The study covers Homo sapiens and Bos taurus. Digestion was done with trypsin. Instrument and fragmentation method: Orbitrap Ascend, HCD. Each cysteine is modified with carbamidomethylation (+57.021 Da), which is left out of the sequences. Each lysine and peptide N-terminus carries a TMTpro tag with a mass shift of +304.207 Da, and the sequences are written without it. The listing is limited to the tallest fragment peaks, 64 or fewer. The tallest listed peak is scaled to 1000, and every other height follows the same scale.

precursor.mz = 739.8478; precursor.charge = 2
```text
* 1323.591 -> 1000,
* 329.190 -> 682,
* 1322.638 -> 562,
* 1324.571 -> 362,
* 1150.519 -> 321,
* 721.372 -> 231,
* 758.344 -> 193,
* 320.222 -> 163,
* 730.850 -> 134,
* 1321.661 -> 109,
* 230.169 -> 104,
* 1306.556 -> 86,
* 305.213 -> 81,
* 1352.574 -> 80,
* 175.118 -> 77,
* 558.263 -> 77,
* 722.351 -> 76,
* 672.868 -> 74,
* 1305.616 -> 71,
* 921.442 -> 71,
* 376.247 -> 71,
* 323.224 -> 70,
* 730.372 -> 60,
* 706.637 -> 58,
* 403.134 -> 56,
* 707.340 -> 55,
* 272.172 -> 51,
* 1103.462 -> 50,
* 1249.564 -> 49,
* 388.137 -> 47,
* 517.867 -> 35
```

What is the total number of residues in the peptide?
A total of 12 residues.

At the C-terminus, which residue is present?
Arginine, i.e. R.

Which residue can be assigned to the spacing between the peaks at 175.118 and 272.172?
The match is proline (P): gap 97.054, residue mass 97.053.

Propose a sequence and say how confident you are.
ATEDAEGGDGPR
Assignment confidence: 0.99
Could also be: none in contention

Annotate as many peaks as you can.
- y1, 175.12
- y2, 272.17
- cleaved tag, 305.21
- y3, 329.19
- b1, 376.25
- y6, 558.26
- b4, 721.37
- precursor-H2O++, 730.85
- y8, 758.34
- b6, 921.44
- y11, 1103.46
- b9, 1150.52